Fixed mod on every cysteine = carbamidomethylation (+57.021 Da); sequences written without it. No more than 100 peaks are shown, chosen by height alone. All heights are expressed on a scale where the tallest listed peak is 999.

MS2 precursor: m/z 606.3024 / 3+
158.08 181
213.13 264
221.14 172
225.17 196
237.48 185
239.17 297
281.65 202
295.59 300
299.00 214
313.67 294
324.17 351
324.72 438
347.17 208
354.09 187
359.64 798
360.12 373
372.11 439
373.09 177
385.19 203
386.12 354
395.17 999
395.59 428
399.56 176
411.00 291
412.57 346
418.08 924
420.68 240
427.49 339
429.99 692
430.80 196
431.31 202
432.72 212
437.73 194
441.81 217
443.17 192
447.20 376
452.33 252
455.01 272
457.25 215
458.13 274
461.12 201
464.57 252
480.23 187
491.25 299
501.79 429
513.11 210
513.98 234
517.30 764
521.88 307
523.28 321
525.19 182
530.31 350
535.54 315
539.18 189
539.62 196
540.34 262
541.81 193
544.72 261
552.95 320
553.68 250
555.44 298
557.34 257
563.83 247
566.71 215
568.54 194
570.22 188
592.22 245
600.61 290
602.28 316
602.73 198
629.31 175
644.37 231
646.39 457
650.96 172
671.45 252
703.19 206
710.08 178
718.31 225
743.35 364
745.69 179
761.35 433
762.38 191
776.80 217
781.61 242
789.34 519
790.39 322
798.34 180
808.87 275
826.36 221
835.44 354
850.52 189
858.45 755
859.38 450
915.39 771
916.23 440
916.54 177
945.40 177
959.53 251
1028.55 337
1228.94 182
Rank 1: THDVHGAALGPDEVAATR (99%)
Modifications: none
Elemental formula: C76H121N25O27
Calculated mass: 1815.8864 Da
Precursor mass error: -0.6 ppm
Intensity explained: 37%
From protein: Transketolase (Tery_0450, Q119B5)
Organism: Trichodesmium erythraeum
Neutral mass: 1815.885 Da
Peptide ends: one end was not made by the enzyme
Order not shown by the fragments: T1-H2, V4-H5, G6-A7, A16-R18
Interpreted peaks:
y3	347.17
y4	418.08
y5	517.30
y6	646.39
y7	761.35
y8	858.45
y9	915.39
y9^2+	458.13
y10	1028.55
b2	239.17
b3	354.09
b5^2+	295.59
b7	718.31
b7^2+	359.64
b8	789.34
b8^2+	395.17
b10	959.53
b10^2+	480.23
b13^2+	650.96
y1-NH3	158.08
b6^2+ or y6^2+	324.17
y6-NH3 or b6-H2O	629.31
p-H2O^3+	600.61
y7 isotope	762.38
b8 isotope	790.39
y8 isotope	859.38
y9 isotope	916.23

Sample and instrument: The origin of the sample is Trichodesmium erythraeum IMS101. Sample conditions: strain: IMS101. Digestion was done with trypsin. Mass spectrometer used: Orbitrap Fusion. Expect fragment mass errors of up to 0.5 m/z.